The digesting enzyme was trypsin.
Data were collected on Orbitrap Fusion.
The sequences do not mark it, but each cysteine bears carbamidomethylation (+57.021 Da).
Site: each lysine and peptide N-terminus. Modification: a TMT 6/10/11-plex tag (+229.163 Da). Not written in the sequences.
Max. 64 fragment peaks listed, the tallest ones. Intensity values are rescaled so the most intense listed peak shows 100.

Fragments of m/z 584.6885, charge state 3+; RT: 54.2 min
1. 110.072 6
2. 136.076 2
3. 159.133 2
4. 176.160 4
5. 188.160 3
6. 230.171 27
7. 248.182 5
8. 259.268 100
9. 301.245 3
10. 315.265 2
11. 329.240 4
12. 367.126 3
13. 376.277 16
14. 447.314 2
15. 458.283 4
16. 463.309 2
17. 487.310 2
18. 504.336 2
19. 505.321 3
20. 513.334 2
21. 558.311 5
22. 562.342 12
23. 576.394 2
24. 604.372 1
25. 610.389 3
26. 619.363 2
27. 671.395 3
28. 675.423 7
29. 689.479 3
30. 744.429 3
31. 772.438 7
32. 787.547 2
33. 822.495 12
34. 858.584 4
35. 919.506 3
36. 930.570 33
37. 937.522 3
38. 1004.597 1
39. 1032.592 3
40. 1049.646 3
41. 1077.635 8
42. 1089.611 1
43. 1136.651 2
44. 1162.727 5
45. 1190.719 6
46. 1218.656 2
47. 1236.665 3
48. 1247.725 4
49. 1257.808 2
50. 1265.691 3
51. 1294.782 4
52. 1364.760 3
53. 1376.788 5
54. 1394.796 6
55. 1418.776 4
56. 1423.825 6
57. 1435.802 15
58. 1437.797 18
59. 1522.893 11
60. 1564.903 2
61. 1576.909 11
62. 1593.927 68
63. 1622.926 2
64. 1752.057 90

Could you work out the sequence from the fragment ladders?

The precursor at m/z 584.6885 with charge 3+ has a neutral mass of 1751.044 Da.

y series | from C-terminus | start H2O + H+ (19.018):
y1 376.277: +357.259 = K(+229.16)
y2 505.321: +129.044 = E
y3 562.342: +57.021 = G
y4 675.423: +113.081 = L/I
y5 822.495: +147.072 = F
y6 937.522: +115.027 = D
y7 1294.782: +357.260 = K(+229.16)
y8 1423.825: +129.043 = E
Remainder from the last y ion to MH+: 328.23 = V with the terminal +229.16

b series from the N-terminal end, starting value H+ (1.007):
b1 329.240: +328.233 = V with the terminal +229.16
b2 458.283: +129.043 = E
b4 930.570: +472.287 = a gap (could be D + K(+229.16), in either order)
b5 1077.635: +147.065 = F
b6 1190.719: +113.084 = L/I
b 1376.788: +186.069 = a gap (could be W, or A + D, or E + G, in either order)
Step from the last b ion to MH+ less water: 357.25 = K(+229.16)

The peptide in the match is VEKDFLGEK, at 1751.044 Da by calculation. The mass differences alone cannot distinguish L from I.

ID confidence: 99%
Matched peaks:
230.17,whole tag
301.25,a1
329.24,b1
376.28,y1
458.28,b2
487.31,y2-18
505.32,y2
562.34,y3
675.42,y4
787.55,a3
822.50,y5
919.51,y6-18
930.57,b4
937.52,y6
1049.65,a5
1077.64,b5
1162.73,a6
1190.72,b6
1294.78,y7
1376.79,b8
1423.83,y8
1752.06,p